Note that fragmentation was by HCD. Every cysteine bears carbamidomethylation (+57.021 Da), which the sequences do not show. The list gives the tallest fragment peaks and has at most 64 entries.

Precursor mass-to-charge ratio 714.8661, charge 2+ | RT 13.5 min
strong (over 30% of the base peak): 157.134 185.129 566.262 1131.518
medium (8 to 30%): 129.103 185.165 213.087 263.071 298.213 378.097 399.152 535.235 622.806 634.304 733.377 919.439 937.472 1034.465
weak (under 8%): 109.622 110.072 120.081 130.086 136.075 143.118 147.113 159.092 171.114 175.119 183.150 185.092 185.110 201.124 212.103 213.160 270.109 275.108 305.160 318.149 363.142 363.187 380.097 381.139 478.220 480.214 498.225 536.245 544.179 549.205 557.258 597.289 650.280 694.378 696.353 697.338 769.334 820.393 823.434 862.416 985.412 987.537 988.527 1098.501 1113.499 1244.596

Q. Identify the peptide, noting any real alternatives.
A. AILPDGEVVGDSEK
Posterior probability: 99%

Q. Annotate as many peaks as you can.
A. y(1) 147.113 | y(3) 363.187 | y(4) 478.220 | y(5) 535.235 | y(6) 634.304 | y(7) 733.377 | y(8) 862.416 | y(9) 919.439 | y(10) 1034.465 | y(11) 1131.518 | y(11)^2+ 566.262 | y(12) 1244.596 | y(12)^2+ 622.806 | b(2) 185.129 | b(3) 298.213 | b(7) 696.353 | y(1)-H2O 129.103 | y(1)-NH3 130.086 | y(11)-H2O 1113.499 | y(11)-H2O^2+ 557.258 | a(2) 157.134 | PD-CO internal 185.092 | PD internal 213.087 | PDG internal 270.109 | PDGE internal 399.152 | PDGEVV internal 597.289

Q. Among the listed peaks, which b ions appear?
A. b2, b3 and b7.

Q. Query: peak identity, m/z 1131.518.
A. At m/z 1131.518: y(11), corresponding to the last 11 residues (PDGEVVGDSEK), charge 1+.